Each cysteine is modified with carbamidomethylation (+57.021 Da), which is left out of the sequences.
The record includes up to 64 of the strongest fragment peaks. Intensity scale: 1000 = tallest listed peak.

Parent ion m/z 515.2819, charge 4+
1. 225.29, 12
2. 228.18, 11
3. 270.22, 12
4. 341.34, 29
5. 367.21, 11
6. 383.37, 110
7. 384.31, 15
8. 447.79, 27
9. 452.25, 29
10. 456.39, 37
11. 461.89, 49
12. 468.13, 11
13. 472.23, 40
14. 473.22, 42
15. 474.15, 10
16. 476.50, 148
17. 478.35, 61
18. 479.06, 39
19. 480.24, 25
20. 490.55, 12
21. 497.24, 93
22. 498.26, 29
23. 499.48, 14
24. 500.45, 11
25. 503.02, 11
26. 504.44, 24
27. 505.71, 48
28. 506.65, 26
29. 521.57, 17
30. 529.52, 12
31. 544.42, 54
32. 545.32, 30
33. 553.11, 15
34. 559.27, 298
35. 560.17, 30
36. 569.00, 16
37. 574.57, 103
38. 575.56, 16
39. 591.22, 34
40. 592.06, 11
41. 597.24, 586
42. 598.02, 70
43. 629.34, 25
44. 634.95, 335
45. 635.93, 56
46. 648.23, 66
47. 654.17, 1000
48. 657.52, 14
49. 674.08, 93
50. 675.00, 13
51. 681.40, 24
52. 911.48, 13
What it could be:
1) VGLNLEREPQGALHALQGR (prob. 0.99)
PTMs: none
Mass error: -7.0 ppm
Backbone bonds with an ion: 9 of 18
Protein's organism: Chlamydomonas reinhardtii
Peak annotations: 654.17 is y18³⁺, 597.24 is b11²⁺ or y16³⁺, 634.95 is y17³⁺, 559.27 is y15³⁺, 383.37 is y11³⁺, 574.57 is y11²⁺, 497.24 is b5, 544.42 is y5, 461.89 is y9²⁺, 473.22 is y4, 341.34 is y6²⁺, 498.26 is b5+i, 681.40 is y6, 474.15 is y4+i

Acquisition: The analysed material came from Chlamydomonas reinhardtii. Sample conditions: run type: fraction series; strain: UTEX 2337 (cell wall-less); material: whole cells; extract: nuclear extract (CelLytic PN kit); method: size exclusion fractionation (BioSep-SEC-s4000), Orbitrap Fusion; fraction: 34. The proteins were cleaved with trypsin. Fragment masses are of low resolution, good to about 0.5 m/z.